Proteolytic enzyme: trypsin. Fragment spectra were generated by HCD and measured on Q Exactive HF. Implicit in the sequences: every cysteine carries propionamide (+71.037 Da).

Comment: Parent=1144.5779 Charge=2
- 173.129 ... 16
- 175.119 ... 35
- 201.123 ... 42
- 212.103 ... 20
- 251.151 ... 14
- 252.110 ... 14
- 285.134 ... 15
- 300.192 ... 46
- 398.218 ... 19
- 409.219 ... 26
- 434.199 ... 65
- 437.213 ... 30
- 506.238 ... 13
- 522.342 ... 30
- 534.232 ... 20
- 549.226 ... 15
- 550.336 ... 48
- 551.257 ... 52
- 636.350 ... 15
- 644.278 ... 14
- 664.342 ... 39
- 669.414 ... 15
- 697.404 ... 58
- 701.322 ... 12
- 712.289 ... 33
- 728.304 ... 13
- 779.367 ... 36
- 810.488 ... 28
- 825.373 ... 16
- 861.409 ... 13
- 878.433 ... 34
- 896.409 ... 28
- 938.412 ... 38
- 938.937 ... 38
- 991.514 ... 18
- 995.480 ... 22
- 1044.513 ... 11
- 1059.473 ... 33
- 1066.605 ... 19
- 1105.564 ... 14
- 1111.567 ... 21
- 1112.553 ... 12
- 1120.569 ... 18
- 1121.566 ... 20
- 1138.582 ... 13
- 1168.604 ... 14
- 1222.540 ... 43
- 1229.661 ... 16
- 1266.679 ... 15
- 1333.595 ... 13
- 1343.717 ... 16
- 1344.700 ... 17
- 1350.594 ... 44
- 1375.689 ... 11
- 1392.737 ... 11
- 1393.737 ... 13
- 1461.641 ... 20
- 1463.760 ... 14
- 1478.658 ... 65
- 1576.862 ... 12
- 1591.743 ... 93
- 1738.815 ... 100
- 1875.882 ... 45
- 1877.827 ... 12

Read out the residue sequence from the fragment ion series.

The neutral mass is 2287.141 Da for the 2+ precursor at m/z 1144.5779.

y ladder from the C-terminus, baseline water + proton = 19.018:
y1 175.119: +156.101 = R
y(n) 434.199: +259.080 = a gap that fits M + Q (order open)
y(n) 549.226: +115.027 = D
y(n) 712.289: +163.063 = Y
y(n) 825.373: +113.084 = L/I
y(n) 896.409: +71.036 = A
y(n) 1059.473: +163.064 = Y
y(n) 1222.540: +163.067 = Y
y(n) 1350.594: +128.054 = Q
y(n) 1478.658: +128.064 = Q
y(n) 1591.743: +113.085 = L/I
y(n) 1738.815: +147.072 = F
y(n) 1875.882: +137.067 = H
Delta (MH+ - last y): 412.27 = a gap that this step does not resolve

The b-ion series, read from the N-terminus, with a start of 1.007 (one proton):
b2 201.123: +200.116 = a gap that fits L/I + S, or T + V (order open)
b3 300.192: +99.069 = V
b5 550.336: +250.144 = a gap that fits H + L/I (order open)
b6 697.404: +147.068 = F
b7 810.488: +113.084 = L/I
b9 1066.605: +256.117 = a mass that would fit Q + Q
b10 1229.661: +163.056 = Y
b11 1392.737: +163.076 = Y
b12 1463.760: +71.023 = A
b13 1576.862: +113.102 = L/I

b 300.192 plus y 1875.882 differs from the neutral mass plus two protons by 113.08 = L/I

Putting the steps together: [200.116]VLHFLQQYYALYD[259.080]R. This is not a full sequence. Read L as L or I.

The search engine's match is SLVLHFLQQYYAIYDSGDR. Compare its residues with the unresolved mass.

200.116 = SL (calculated 200.116)
259.080 = SGD (calculated 259.080)
The peptide's calculated mass is 2287.127 Da.

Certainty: near certain
Ions assigned: 173.129 a2, 175.119 y1, 201.123 b2, 251.151 internal-LH, 285.134 internal-HF, 300.192 b3, 398.218 internal-LHF, 434.199 y4, 522.342 a5, 549.226 y5, 550.336 b5, 697.404 b6, 712.289 y6, 810.488 b7, 825.373 y7, 896.409 y8, 1044.513 y17²⁺, 1059.473 y9, 1066.605 b9, 1222.540 y10, 1229.661 b10, 1350.594 y11, 1392.737 b11, 1393.737 b11 iso1, 1461.641 y12-NH3, 1463.760 b12, 1478.658 y12, 1576.862 b13, 1591.743 y13, 1738.815 y14, 1875.882 y15